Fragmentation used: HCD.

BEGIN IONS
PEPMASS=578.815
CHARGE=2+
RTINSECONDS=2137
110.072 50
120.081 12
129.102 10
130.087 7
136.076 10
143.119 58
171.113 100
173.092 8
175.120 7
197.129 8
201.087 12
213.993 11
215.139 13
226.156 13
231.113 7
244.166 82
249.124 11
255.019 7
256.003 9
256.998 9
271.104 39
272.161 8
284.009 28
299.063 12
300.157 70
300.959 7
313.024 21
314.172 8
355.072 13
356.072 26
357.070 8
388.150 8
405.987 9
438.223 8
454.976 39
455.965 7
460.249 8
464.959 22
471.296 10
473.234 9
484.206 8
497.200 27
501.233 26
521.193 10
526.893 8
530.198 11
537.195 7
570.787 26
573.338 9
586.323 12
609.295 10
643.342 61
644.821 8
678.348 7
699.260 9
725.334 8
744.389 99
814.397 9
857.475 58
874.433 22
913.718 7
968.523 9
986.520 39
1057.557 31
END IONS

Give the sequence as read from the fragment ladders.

Converting the precursor at m/z 578.815 (2+) to neutral mass gives 1155.615 Da.

y ladder, starting at 19.018 for water plus a proton, read from the C-terminus:
y2 244.166: +225.148 = a gap, perhaps K + P
y4 471.296: +227.130 = a gap, perhaps A + R, or L/I + N, or Q + V
y5 586.323: +115.027 = D
y6 643.342: +57.019 = G
y7 744.389: +101.047 = T
y8 857.475: +113.086 = L/I
y9 986.520: +129.045 = E
y10 1057.557: +71.037 = A
End of the y ladder to MH+: 99.07 = V

b series, N-terminal residue first, counted from a proton (1.007):
b2 171.113: +170.106 = a gap, perhaps A + V, or G + L/I
b3 300.157: +129.044 = E

Putting the steps together: VAELTGD[gap 227.130][gap 225.148]. This is not a full sequence. Mass does not tell L from I, so L stands for either.

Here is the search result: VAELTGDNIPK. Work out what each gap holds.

The gap of 227.130 is NI, calculated 227.127.
The gap of 225.148 is PK, calculated 225.148.
The peptide's calculated mass is 1155.614 Da.

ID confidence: 99%
Fragment matches:
171.113: b2
744.389: y7
244.166: y2
300.157: b3
643.342: y6
857.475: y8
143.119: a2
986.520: y9
1057.557: y10
215.139: int. LT
226.156: y2-H2O
201.087: int. AE
586.323: y5
129.102: y1-H2O
471.296: y4
173.092: int. AE-CO
197.129: int. LT-H2O
314.172: int. AEL
388.150: int. TGDN
272.161: a3
130.087: y1-NH3